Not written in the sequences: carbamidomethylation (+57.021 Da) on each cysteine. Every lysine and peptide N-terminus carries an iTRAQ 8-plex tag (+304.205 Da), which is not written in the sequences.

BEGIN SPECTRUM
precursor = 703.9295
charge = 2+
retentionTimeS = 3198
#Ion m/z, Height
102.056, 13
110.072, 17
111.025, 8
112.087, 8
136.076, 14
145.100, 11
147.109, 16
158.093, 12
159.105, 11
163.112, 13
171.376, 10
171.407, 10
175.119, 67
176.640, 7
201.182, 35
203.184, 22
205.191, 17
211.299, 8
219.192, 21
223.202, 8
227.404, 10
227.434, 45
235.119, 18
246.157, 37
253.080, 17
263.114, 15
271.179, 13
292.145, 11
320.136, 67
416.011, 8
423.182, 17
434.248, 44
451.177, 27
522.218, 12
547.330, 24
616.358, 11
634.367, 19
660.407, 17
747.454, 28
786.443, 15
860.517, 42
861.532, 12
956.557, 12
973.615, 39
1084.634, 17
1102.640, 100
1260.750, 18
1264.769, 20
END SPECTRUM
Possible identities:
#1 EISIITSALR (firm, 98%)
PTMs: only the fixed ones
Chemical formula: C55[13C]7H111N16[15N]O19
Monoisotopic mass: 1405.8447 Da
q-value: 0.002
Marked peaks:
m/z 175.12: y1
m/z 660.41: y6
m/z 860.52: y8
m/z 973.62: y9
m/z 434.25: b1
m/z 547.33: b2
m/z 634.37: b3
m/z 747.45: b4
m/z 158.09: y1-17
m/z 271.18: y2-17
m/z 616.36: b3-18
m/z 102.06: imm. E
m/z 112.09: imm. R-17

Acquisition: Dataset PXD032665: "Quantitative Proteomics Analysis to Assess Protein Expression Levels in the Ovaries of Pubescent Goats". The biological material was derived from Capra hircus. Sample details: strain: Anhui white goat; material: ovary; itraq mix: prepubertal and pubertal ovaries. The protease used was trypsin. The instrument was Q Exactive HF.